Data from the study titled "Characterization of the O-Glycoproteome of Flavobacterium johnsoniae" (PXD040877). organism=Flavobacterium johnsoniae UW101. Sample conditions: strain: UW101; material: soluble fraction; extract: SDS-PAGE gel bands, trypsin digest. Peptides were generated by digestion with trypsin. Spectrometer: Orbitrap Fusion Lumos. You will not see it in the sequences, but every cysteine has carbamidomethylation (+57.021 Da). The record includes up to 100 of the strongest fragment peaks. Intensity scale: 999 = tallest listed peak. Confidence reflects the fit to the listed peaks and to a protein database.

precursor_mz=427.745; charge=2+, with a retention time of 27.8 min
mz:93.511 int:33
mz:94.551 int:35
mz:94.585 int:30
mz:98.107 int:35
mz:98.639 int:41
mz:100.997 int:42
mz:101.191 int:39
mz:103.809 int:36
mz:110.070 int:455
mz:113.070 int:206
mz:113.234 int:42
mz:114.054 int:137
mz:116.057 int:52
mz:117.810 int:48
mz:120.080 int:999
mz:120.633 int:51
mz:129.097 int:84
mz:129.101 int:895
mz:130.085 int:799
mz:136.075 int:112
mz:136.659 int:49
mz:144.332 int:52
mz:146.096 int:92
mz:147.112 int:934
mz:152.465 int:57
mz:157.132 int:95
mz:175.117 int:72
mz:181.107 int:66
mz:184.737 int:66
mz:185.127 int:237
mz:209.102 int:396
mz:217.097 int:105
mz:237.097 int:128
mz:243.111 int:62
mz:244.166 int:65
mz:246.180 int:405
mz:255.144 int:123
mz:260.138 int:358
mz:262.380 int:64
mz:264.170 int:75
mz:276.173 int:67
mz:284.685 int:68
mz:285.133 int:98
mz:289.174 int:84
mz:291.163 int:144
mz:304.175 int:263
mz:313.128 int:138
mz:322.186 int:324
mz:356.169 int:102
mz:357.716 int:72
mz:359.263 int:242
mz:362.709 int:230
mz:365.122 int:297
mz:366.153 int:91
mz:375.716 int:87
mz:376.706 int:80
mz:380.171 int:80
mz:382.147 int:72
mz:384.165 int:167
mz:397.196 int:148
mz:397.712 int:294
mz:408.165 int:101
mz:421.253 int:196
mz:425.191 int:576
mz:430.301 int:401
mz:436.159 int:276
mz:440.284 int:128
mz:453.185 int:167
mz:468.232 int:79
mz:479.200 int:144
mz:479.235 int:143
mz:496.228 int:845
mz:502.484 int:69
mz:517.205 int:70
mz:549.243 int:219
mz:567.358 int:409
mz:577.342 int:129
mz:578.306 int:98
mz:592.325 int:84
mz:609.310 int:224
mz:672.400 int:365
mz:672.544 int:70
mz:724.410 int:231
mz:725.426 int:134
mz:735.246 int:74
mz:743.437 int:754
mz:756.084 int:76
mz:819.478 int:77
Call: [+26.0157]-NFHAIVK (85%)
Modified residues: an acetaldehyde adduct on the N-terminus
Matched intensity: 58%
Bond coverage: 6 of 6
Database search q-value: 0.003
Source protein: PAS/PAC sensor protein (Fjoh_2525, A5FGW8)
Protein positions: 84-90
Protein's organism: Flavobacterium johnsoniae
Order not shown by the fragments: none
Explained peaks: 120.080 [imm. F]; 147.112 [y1]; 129.101 [y1-H2O]; 496.228 [b4]; 130.085 [y1-NH3]; 425.191 [b3]; 110.070 [imm. H]; 567.358 [y5]; 246.180 [y2]; 430.301 [y4]; 209.102 [internal-HA]; 260.138 [a2]; 322.186 [internal-HAI]; 359.263 [y3]; 185.127 [internal-AI]; 609.310 [b5]; 113.070 [a1]; 421.253 [internal-HAIV]; 397.196 [a3]; 479.200 [b4-NH3]; 356.169 [internal-FHA]; 408.165 [b3-NH3]; 285.133 [internal-FH]; 157.132 [internal-AI-CO]; 468.232 [a4]; 357.716 [y6++]; 181.107 [internal-HA-CO]